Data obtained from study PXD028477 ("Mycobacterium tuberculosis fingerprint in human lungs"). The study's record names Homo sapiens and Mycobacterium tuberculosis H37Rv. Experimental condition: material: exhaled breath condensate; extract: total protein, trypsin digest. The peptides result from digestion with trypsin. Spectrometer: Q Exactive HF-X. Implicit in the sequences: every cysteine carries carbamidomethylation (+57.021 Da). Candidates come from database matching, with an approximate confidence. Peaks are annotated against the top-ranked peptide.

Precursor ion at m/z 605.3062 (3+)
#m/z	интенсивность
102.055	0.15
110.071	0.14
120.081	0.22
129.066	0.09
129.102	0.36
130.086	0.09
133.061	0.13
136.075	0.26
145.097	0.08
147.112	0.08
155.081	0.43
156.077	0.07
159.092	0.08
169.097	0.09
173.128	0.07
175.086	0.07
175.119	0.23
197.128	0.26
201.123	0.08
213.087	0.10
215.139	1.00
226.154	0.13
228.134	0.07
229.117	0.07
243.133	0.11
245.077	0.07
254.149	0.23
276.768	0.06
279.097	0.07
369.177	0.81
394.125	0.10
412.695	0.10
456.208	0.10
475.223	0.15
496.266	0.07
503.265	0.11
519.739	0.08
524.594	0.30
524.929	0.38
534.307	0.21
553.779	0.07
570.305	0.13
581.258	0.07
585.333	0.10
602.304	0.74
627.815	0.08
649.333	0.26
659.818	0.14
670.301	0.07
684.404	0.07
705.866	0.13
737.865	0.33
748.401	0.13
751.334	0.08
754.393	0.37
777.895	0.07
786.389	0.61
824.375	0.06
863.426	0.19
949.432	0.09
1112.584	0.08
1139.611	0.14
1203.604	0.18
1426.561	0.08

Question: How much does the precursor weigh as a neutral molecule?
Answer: By the relation M = (m/z − 1.00728) × 3, M is 1812.897 Da.

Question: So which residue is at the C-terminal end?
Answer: Arginine (R)

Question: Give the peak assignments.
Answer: a1 102.06 | y1 175.12 | a2 215.14 | b2 243.13 | internal-PGV 254.15 | internal-PGVD 369.18 | internal-DPDK 456.21 | internal-VDIM[+15.9949] 475.22 | y8^2 496.27 | y14^3 524.59 | y14^3 isotope 524.93 | y4 534.31 | y9^2 553.78 | y10-64^2 570.31 | internal-PGVDPD 581.26 | y5-64 585.33 | y10^2 602.30 | y11-64^2 627.82 | y5 649.33 | y11^2 659.82 | internal-PDKDVD 670.30 | y6-64 684.40 | y13-64^2 705.87 | y13^2 737.87 | y6 748.40 | y14-64^2 754.39 | y14^2 786.39 | y7 863.43 | y10-64 1139.61 | y10 1203.60

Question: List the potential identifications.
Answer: {"ELPGVDPDKDVDIM[+15.9949]VR": "99%"}